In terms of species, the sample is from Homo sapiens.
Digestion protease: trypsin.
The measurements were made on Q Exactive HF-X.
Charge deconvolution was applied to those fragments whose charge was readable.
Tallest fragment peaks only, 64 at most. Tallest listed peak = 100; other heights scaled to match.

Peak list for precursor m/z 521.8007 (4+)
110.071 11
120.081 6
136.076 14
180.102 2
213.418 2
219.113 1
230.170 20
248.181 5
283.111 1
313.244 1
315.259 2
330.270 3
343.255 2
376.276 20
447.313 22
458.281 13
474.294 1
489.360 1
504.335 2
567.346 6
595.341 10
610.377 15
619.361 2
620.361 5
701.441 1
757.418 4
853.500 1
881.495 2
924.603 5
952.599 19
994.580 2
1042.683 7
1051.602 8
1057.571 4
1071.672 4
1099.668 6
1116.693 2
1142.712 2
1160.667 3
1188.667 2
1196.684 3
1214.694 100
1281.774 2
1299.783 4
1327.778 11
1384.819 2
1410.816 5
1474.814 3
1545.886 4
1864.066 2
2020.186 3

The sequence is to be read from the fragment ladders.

The neutral mass is 2083.174 Da for the 4+ precursor at m/z 521.8007.

With water plus a proton (19.018) as the starting point, the y ladder from the C-terminus reads:
y1 376.276: +357.258 = K(+229.16)
y2 447.313: +71.037 = A
y3 610.377: +163.064 = Y
y4 757.418: +147.041 = M(+15.99)
Final y -> MH+: 1326.76 = an unread stretch

Starting from a proton (1.007), the b series reads from the N-terminus:
b1 343.255: +342.248 = L/I with the terminal +229.16
b2 458.281: +115.026 = D
b3 595.341: +137.060 = H
b4 952.599: +357.258 = K(+229.16)
b5 1099.668: +147.069 = F
b6 1214.694: +115.026 = D
b7 1327.778: +113.084 = L/I
b8 1474.814: +147.036 = M(+15.99)
Difference between MH+ less water and the last b ion: 591.36 = an unread stretch

The peptide [+229.1629]-LDHK[+229.1629]FDLM[+15.9949]YAK[+229.1629] is the match, with a theoretical mass of 2083.174 Da. Note that the steps do not separate L from I.

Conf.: 99%
Marked peaks:
y1	376.28
y2	447.31
y3	610.38
y4	757.42
b1	343.26
b2	458.28
b3	595.34
b4	952.60
b5	1099.67
b6	1214.69
b7	1327.78
b8	1474.81
b6-H2O	1196.68
b8-CH4SO	1410.82
a1	315.26
a3	567.35
a4	924.60
a5	1071.67
a7	1299.78
internal K[+229.1629]FD	620.36
imm H	110.07
imm F	120.08
imm Y	136.08
cleaved tag	230.17